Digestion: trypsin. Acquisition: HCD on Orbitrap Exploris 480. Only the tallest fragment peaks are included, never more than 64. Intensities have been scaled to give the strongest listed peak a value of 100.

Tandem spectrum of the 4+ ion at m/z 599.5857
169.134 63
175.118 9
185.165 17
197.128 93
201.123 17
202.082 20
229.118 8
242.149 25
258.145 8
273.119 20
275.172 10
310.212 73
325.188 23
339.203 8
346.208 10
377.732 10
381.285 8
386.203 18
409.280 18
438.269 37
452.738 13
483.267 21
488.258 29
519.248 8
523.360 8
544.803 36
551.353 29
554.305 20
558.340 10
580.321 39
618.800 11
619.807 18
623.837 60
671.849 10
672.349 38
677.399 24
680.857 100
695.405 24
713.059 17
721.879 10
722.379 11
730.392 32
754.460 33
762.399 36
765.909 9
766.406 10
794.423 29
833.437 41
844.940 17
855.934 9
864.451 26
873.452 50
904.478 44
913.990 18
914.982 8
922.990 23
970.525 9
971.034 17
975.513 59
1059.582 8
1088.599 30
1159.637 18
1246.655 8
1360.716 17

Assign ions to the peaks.
275.172 (y2 +QK), 346.208 (y3 +A), 483.267 (y4 +H), 554.305 (y5 +A), 762.399 (y7 +HA), 833.437 (y8 +A), 904.478 (y9 +A), 452.738 (y9^2+), 975.513 (y10 +A), 488.258 (y10^2+), 1088.599 (y11 +L), 544.803 (y11^2+), 1159.637 (y12 +A), 580.321 (y12^2+), 1246.655 (y13 +S), 623.837 (y13^2+), 1360.716 (y14 +N), 680.857 (y14^2+), 730.392 (y15^2+ +V), 765.909 (y16^2+ +A), 794.423 (y17^2+ +G), 844.940 (y18^2+ +T), 873.452 (y19^2+ +G), 922.990 (y20^2+ +V), 242.149 (b3 +AGL), 339.203 (b4 +P), 438.269 (b5 +V), 551.353 (b6 +I), 258.145 (y2-NH3), 671.849 (y14-H2O^2+), 672.349 (y14-NH3^2+), 721.879 (y15-NH3^2+), 864.451 (y19-H2O^2+), 913.990 (y20-H2O^2+), 970.525 (y21-H2O^2+), 523.360 (a6), 169.134 (internal PV-CO), 197.128 (internal PV), 202.082 (internal NS), 273.119 (internal NSA), 310.212 (internal LPV), 386.203 (internal NSAL), 409.280 (internal PVIV), 722.379 (y15-NH3^2+ isotope), 766.406 (y16^2+ isotope), 971.034 (y21-H2O^2+ isotope)

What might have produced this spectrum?
AGLPVIVGTGAVNSALAAAHAAHAQK
Confidence in the match: 0.99